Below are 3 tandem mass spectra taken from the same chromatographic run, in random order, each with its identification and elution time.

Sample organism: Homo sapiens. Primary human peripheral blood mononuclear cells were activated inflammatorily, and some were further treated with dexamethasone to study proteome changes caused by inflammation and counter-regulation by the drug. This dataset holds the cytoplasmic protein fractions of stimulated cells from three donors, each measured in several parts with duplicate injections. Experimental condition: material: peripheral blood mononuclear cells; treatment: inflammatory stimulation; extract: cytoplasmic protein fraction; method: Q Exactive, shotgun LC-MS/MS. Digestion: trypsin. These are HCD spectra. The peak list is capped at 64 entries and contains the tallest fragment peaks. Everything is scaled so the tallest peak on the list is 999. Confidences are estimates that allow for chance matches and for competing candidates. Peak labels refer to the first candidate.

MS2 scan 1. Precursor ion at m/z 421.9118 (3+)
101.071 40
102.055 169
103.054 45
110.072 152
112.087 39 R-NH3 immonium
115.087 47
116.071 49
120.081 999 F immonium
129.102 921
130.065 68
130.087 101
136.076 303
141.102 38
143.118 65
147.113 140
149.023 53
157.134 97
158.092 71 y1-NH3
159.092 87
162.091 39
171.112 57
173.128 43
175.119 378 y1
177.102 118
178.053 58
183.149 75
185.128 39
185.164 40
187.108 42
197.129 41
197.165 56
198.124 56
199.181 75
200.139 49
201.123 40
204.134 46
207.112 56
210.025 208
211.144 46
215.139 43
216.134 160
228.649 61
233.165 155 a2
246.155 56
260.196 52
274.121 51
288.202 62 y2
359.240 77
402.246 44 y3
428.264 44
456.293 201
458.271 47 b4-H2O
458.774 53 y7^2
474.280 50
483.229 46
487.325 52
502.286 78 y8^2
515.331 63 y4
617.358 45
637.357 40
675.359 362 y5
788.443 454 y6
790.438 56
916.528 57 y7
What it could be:
  IFSKLC[+57.0215]LNIR, 99%
tR = 85.9 min

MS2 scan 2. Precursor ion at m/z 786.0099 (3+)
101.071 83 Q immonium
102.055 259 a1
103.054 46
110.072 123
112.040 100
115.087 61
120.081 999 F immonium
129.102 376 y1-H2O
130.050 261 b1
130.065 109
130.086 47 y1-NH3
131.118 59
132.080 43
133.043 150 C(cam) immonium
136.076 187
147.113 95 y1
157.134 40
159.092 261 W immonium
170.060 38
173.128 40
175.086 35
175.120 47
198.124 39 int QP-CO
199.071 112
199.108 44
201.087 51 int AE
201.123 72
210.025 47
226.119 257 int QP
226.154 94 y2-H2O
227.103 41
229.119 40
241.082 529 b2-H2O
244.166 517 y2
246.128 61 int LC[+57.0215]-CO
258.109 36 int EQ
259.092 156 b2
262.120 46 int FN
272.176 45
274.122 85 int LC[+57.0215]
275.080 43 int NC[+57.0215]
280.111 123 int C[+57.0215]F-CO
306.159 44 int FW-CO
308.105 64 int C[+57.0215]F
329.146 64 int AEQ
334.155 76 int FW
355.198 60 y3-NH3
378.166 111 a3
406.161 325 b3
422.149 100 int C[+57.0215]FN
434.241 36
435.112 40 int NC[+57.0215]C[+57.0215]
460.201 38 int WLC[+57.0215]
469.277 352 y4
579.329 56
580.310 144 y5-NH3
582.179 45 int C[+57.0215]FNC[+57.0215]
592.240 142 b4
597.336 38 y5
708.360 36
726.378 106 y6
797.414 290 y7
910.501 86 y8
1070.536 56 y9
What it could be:
  [+42.0106]-SEFWLC[+57.0215]FNC[+57.0215]C[+57.0215]IAEQPQPK, 99%
tR = 231.5 min

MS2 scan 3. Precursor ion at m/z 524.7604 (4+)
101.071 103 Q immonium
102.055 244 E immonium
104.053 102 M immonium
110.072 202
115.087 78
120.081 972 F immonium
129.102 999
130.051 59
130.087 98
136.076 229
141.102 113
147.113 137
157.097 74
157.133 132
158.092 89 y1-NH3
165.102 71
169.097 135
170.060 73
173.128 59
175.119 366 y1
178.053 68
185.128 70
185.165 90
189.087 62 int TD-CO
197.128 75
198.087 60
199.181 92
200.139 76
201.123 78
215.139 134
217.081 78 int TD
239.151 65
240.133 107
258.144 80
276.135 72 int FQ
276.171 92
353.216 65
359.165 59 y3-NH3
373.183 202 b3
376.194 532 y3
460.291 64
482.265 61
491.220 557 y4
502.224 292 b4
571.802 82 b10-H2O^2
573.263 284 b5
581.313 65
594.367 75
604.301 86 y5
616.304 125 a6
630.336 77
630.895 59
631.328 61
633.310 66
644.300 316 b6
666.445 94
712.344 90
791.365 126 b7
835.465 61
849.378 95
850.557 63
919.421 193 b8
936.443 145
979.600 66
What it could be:
  RTDEAAFQKLMSNLDSNR, 99%
tR = 115.7 min